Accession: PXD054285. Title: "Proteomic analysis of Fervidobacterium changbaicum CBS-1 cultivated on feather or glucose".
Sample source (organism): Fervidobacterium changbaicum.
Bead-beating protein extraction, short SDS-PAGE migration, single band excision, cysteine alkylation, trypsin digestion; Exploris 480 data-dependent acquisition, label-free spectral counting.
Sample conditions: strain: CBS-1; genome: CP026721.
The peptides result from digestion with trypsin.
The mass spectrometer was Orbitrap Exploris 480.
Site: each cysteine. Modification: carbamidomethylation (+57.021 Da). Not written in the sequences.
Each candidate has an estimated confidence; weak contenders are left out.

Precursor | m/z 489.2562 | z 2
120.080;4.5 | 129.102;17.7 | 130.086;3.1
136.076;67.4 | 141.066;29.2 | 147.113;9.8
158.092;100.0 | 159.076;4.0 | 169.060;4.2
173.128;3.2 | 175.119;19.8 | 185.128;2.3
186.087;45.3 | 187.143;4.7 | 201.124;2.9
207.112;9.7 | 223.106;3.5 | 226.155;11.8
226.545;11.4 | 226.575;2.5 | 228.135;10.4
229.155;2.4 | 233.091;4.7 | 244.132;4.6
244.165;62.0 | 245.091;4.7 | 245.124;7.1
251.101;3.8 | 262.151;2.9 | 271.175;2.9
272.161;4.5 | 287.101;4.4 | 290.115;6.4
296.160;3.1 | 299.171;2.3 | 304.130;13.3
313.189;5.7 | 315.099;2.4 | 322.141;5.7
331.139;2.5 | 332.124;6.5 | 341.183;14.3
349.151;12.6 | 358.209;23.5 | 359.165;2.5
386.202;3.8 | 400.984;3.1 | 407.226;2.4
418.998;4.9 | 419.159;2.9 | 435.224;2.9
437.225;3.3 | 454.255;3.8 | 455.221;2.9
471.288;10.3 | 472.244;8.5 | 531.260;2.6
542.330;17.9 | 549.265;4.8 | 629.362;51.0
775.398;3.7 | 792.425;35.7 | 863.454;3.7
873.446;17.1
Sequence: NAYSALNPK - very high, 99%
Formula: C43H68N12O14 | Mass error: +0.1 ppm | Intensity explained: 79% | Backbone bonds with an ion: 8 of 8 | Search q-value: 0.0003
Labelled peaks: [(158.09, "a2"), (136.08, "imm Y"), (244.17, "y2"), (629.36, "y6"), (186.09, "b2"), (792.43, "y7"), (141.07, "int(SA-18)"), (358.21, "y3"), (542.33, "y5"), (129.10, "y1-18"), (341.18, "y3-17"), (304.13, "int(AYS-18)"), (349.15, "b3"), (226.16, "y2-18"), (228.14, "int(LN)"), (471.29, "y4"), (147.11, "y1"), (332.12, "b3-17"), (322.14, "int(AYS)"), (233.09, "int(YS-18)"), (272.16, "int(SAL)"), (169.06, "b2-17"), (159.08, "int(SA)"), (251.10, "int(YS)"), (386.20, "int(SALN)"), (863.45, "y8"), (775.40, "y7-17"), (223.11, "int(YS-28)"), (130.09, "y1-17"), (419.16, "b4-17"), (435.22, "int(YSAL)"), (331.14, "b3-18"), (185.13, "int(AL)"), (299.17, "int(ALN)")]